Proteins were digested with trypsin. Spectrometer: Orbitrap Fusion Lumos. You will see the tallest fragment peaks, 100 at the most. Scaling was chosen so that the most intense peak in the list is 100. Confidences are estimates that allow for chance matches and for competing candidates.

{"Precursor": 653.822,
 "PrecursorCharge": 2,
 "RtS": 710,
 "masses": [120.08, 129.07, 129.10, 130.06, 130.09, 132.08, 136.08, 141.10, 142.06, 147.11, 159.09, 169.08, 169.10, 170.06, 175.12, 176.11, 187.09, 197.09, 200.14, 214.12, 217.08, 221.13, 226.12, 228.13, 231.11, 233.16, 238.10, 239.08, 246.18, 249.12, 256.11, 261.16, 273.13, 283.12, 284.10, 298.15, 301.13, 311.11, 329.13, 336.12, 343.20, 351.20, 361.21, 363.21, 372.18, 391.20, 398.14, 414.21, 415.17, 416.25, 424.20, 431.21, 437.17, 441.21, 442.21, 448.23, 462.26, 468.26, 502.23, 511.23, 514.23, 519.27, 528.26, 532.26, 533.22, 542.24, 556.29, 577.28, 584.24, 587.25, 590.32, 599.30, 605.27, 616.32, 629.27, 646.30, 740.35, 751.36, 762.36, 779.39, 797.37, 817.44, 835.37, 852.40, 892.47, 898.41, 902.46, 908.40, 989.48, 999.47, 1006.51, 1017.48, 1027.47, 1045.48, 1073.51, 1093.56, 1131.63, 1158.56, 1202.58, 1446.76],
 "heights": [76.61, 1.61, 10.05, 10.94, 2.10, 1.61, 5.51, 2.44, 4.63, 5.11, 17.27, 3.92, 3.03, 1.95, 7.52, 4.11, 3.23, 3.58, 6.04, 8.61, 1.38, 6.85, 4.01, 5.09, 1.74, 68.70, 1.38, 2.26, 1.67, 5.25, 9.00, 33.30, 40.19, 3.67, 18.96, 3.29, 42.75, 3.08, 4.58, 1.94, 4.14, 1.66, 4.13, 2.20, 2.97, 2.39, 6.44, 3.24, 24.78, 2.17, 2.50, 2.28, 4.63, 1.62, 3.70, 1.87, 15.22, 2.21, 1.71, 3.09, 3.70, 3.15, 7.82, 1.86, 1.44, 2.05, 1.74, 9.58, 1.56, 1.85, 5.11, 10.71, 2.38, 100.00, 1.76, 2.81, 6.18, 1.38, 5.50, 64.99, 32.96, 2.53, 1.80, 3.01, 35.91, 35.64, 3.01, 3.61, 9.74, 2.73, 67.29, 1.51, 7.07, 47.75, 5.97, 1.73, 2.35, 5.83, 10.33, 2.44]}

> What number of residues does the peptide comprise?
10 amino acid residues.

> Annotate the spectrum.
  175.12 y1
  448.23 y3
  519.27 y4
  616.32 y5
  779.39 y6
  892.47 y7
  1006.51 y8
  301.13 b2
  415.17 b3
  528.26 b4
  431.21 y3-17
  599.30 y5-17
  762.36 y6-17
  989.48 y8-17
  283.12 b2-18
  284.10 b2-17
  398.14 b3-17
  511.23 b4-17
  273.13 a2
  141.10 int PA-28
  169.10 int PA
  200.14 int NL-28
  228.13 int NL
  329.13 int PAC[Carbamidomethyl]
  414.21 int WNL
  442.21 int PAC[Carbamidomethyl]L
  577.28 int WNLY
  136.08 imm(Y)
  159.09 imm(W)

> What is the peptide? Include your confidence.
#1 NWNLYPAC[Carbamidomethyl]LR 0.99

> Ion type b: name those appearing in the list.
b2, b3 and b4.

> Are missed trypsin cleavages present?
None.